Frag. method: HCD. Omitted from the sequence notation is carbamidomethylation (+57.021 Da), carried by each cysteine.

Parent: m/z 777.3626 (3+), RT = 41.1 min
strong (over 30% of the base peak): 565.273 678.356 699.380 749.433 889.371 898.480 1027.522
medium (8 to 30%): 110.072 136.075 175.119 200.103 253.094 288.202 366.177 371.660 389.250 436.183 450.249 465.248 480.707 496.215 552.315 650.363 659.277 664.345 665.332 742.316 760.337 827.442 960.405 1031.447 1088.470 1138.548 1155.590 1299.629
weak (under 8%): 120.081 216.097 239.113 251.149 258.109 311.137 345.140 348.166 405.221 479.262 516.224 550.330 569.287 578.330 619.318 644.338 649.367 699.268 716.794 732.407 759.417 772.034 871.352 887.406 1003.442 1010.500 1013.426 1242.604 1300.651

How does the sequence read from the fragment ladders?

Precursor: m/z 777.3626; charge: 3+; neutral mass: 2329.066 Da.

Stepping through the y ions from the C-terminus, beginning from water plus a proton (19.018):
y1 175.119: +156.101 = R
y2 288.202: +113.083 = L/I
y3 389.250: +101.048 = T
y4 552.315: +163.065 = Y
y5 699.380: +147.065 = F
y6 827.442: +128.062 = Q
y7 898.480: +71.038 = A
y8 1027.522: +129.042 = E
y9 1155.590: +128.068 = Q
y10 1242.604: +87.014 = S
y11 1299.629: +57.025 = G
From the final y ion to the whole peptide (MH+): 1030.44 = a gap, left open

b fragments, read from the N-terminus, starting with one proton (1.007):
b2 239.113: +238.106 = a gap that fits H + T (order open)
b4 496.215: +257.102 = a gap that fits A + W, or C(+57.02) + P, or E + Q (order open)
b5 659.277: +163.062 = Y
b6 760.337: +101.060 = T
b7 889.371: +129.034 = E
b8 960.405: +71.034 = A
b9 1031.447: +71.042 = A
b10 1088.470: +57.023 = G

Sequence with mass gaps: [238.106 Da][257.102 Da]YTEAAGSQEAQFYTLR. L = Leu or Ile.

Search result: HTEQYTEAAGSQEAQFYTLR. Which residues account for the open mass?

The gap of 238.106 is HT, calculated 238.107.
The gap of 257.102 is EQ, calculated 257.101.
Whole peptide: calculated 2329.061 Da, measured 2329.066.

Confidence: confident, 99%
Fragment ions: 110.072 = immonium H; 120.081 = immonium F; 136.075 = immonium Y; 175.119 = y1; 200.103 = int(AQ); 216.097 = int(SQ); 239.113 = b2; 258.109 = int(EQ); 288.202 = y2; 311.137 = int(FY); 345.140 = int(SQE); 371.660 = b6-H2O(2+); 389.250 = y3; 405.221 = y6-H2O(2+); 436.183 = b7-H2O(2+); 480.707 = b8(2+); 496.215 = b4; 516.224 = b9(2+); 552.315 = y4; 569.287 = y9-H2O(2+); 659.277 = b5; 699.380 = y5; 716.794 = b13(2+); 742.316 = b6-H2O; 760.337 = b6; 827.442 = y6; 871.352 = b7-H2O; 889.371 = b7; 898.480 = y7; 960.405 = b8; 1003.442 = a9; 1010.500 = y8-NH3; 1013.426 = b9-H2O; 1027.522 = y8; 1031.447 = b9; 1088.470 = b10; 1138.548 = y9-NH3; 1155.590 = y9; 1242.604 = y10; 1299.629 = y11